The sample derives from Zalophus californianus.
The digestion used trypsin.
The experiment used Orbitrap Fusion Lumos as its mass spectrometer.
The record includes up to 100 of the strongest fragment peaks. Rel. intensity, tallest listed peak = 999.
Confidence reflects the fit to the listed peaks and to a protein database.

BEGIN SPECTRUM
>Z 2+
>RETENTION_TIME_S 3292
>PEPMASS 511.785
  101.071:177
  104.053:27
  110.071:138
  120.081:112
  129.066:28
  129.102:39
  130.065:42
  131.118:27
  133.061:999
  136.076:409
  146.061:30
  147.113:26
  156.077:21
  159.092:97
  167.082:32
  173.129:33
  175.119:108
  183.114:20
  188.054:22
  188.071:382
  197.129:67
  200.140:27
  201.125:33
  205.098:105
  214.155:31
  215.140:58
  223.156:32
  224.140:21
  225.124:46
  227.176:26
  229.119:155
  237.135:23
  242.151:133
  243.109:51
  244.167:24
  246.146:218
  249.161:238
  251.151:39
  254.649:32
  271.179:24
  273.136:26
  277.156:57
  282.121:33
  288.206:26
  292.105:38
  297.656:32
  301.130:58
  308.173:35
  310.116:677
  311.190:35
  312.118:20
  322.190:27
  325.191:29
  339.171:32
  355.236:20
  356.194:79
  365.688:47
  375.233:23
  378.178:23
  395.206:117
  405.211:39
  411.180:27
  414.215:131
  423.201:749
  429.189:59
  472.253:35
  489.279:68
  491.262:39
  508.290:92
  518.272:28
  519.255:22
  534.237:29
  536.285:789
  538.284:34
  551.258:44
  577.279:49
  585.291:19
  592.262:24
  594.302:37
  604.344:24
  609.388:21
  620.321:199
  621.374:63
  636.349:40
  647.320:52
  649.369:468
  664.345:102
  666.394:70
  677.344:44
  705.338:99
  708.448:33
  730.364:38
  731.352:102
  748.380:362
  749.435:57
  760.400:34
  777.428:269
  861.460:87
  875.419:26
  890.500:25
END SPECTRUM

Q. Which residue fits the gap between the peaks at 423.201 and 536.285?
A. The gap comes to 113.084. The residue that fits is leucine or isoleucine (L/I), residue mass 113.084.

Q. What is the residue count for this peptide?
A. Length: 9 residues.

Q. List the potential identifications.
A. DGHIILQLN
Certainty: 99%
Close rivals: none close

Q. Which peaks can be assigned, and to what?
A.
101.071,imm. Q
110.071,imm. H
133.061,y1
214.155,LQ-CO internal
223.156,HI-CO internal
227.176,II internal
229.119,y2-NH3
242.151,LQ internal
246.146,y2
251.151,HI internal
282.121,a3
292.105,b3-H2O
308.173,GHI internal
310.116,b3
325.191,b6 2+
355.236,ILQ internal
356.194,y3-H2O
395.206,a4
423.201,b4
508.290,a5
518.272,b5-H2O
536.285,b5
621.374,a6
649.369,b6
749.435,a7
760.400,b7-NH3
777.428,b7

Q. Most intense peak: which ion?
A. The ion observed at m/z 133.061 is y1. It represents the last residue (N), charge 1+.

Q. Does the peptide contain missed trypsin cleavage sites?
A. No.

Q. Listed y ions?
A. y1 and y2.